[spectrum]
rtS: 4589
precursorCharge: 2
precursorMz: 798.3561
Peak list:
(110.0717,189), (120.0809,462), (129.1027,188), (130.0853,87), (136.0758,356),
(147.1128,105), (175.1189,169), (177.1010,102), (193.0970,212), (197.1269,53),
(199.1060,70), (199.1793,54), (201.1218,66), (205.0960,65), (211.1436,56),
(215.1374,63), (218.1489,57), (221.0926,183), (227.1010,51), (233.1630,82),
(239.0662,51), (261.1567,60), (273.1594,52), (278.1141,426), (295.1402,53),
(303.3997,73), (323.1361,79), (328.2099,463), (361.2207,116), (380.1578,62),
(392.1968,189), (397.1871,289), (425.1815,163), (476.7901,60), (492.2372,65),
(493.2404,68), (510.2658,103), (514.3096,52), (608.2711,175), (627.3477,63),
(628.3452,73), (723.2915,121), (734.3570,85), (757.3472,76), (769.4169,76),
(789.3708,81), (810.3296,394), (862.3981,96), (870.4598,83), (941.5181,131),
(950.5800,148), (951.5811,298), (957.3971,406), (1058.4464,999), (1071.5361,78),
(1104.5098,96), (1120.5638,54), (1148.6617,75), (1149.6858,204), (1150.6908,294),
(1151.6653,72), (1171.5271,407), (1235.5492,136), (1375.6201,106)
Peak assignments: y1+ +K (147.1128); y2+ +A (218.1489); y3+ +C[Propionamide] (392.1968); y5+ +SE (608.2711); y6+ +D (723.2915); y7+ +S (810.3296); y8+ +F (957.3971); y9+ +T (1058.4464); y10+ +I (1171.5271); y12+ +GF (1375.6201); b2+ +GY (221.0926); b3+ +G (278.1141); b4+ +F (425.1815); y1-H2O+ (129.1027); y1-NH3+ (130.0853); y2-NH3+ (201.1218); a2+ (193.0970); a4+ (397.1871); int GF-CO (177.1010); int IT-H2O (197.1269); int GF (205.0960); int IT (215.1374); Imm-F (120.0809); Imm-Y (136.0758)
Hits:
* GYGFITFSDSEC[Propionamide]AK | almost certain, 99%
Molecular formula: C71H102N16O24S
Monoisotopic mass: 1594.6974 Da
Matched intensity: 57%
Bonds covered: 11 of 13
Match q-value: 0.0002
Neutral mass: 1594.698 Da

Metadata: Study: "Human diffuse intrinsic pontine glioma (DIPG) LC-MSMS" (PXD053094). Taxonomy: Homo sapiens. The sample: material: anti-Flag immunoprecipitate from whole-cell lysate; extract: Flag affinity pull-down, SDS-PAGE gel bands. Protein digestion was performed with trypsin. Run on Q Exactive HF, fragmented with HCD.